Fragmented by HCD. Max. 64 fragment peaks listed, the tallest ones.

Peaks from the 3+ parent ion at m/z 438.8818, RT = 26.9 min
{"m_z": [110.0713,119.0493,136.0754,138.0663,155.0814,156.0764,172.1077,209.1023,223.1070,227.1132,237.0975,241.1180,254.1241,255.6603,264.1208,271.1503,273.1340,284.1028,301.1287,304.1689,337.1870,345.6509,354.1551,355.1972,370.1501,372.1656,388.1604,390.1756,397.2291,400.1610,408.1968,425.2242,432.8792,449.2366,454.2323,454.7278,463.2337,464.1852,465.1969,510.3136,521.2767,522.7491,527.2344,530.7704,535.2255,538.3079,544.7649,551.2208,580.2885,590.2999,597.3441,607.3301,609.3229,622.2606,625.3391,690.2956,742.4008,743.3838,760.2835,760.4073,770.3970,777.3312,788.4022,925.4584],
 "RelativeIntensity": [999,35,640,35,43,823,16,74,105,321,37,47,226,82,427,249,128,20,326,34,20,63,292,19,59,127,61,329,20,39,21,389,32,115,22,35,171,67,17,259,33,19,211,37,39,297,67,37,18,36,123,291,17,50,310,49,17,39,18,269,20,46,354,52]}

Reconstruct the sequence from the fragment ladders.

For precursor m/z 438.8818 and charge 3+: neutral mass 1313.624 Da.

y ladder (C-terminus first), start = water + proton (19.018):
y1 156.0764: +137.0586 = H
y2 227.1132: +71.0368 = A
y3 390.1756: +163.0624 = Y
y4 527.2344: +137.0588 = H
y5 690.2956: +163.0612 = Y
y6 777.3312: +87.0356 = S
MH+ minus the last y ion: 537.30 = an unresolved gap

Here is the b series, read from the N-terminus and starting from a proton (1.007):
b2 271.1503: +270.1430 = perhaps N + R (order unknown)
b4 425.2242: +154.0739 = perhaps G + P (order unknown)
b5 538.3079: +113.0837 = L/I
b6 625.3391: +87.0312 = S
b7 788.4022: +163.0631 = Y
b8 925.4584: +137.0562 = H
Between the last b ion and the whole peptide (MH+ - H2O): 371.16 = an unresolved gap

Together the steps give {270.1430}{154.0739}LSYHYAH, with each open stretch written as its mass. L = Leu or Ile.

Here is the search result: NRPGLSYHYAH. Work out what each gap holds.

NR accounts for the 270.1430 gap (calc. 270.144).
PG accounts for the 154.0739 gap (calc. 154.074).
The peptide's calculated mass is 1313.627 Da.

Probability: 99%
Labelled peaks: {"110.0713": "imm(H)", "136.0754": "imm(Y)", "138.0663": "y1-H2O", "155.0814": "int(PG)", "156.0764": "y1", "209.1023": "y2-H2O", "227.1132": "y2", "254.1241": "b2-NH3", "264.1208": "y4 2+", "271.1503": "b2", "273.1340": "int(YH-CO)", "301.1287": "int(YH)", "304.1689": "b6-H2O 2+", "345.6509": "y5 2+", "355.1972": "int(PGLS)", "370.1501": "int(SYH-H2O)", "372.1656": "y3-H2O", "388.1604": "int(SYH)", "390.1756": "y3", "397.2291": "a4", "408.1968": "b4-NH3", "425.2242": "b4", "432.8792": "prec-H2O 3+", "454.2323": "b8-H2O 2+", "463.2337": "b8 2+", "510.3136": "a5", "521.2767": "b5-NH3", "522.7491": "y9 2+", "527.2344": "y4", "535.2255": "int(YHYA)", "538.3079": "b5", "544.7649": "b9 2+", "551.2208": "int(SYHY)", "580.2885": "b10 2+", "597.3441": "a6", "607.3301": "b6-H2O", "625.3391": "b6", "690.2956": "y5", "760.4073": "a7", "770.3970": "b7-H2O", "777.3312": "y6", "788.4022": "b7", "925.4584": "b8"}